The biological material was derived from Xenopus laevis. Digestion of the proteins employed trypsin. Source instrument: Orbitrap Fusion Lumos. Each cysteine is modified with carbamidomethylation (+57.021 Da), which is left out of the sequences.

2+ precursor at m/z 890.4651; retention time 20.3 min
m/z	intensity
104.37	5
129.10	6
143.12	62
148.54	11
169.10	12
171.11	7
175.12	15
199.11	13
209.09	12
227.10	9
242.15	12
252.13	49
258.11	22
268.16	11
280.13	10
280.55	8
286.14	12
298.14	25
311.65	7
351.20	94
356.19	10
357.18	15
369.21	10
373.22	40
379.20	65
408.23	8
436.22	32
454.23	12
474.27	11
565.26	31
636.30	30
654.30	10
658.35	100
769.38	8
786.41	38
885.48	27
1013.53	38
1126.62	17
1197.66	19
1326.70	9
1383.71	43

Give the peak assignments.
mz,ion
175.12,y1 +R
373.22,y3 +PT
474.27,y4 +T
658.35,y6 +PS
786.41,y7 +Q
885.48,y8 +V
1013.53,y9 +Q
1126.62,y10 +L
1197.66,y11 +A
1326.70,y12 +E
1383.71,y13 +G
227.10,b2 +EP
298.14,b3 +A
454.23,b5 +VG
654.30,b7 +EA
356.19,y3-NH3
769.38,y7-NH3
209.09,b2-H2O
280.13,b3-H2O
379.20,b4-H2O
436.22,b5-H2O
565.26,b6-H2O
636.30,b7-H2O
199.11,a2
143.12,int. AV-CO
169.10,int. PA
171.11,int. AV
242.15,int. LQ
258.11,int. GEA
268.16,int. PAV
286.14,int. VGE
357.18,int. AVGE

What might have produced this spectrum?
EPAVGEALQVQPSTPTR (99%)

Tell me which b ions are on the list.
b2, b3, b5 and b7.

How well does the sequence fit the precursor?
By calculation the m/z is 890.4654, which means an error of -0.4 ppm.

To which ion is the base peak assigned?
mz=658.35; ion=y6; description=the last 6 residues (PSTPTR), charge 1+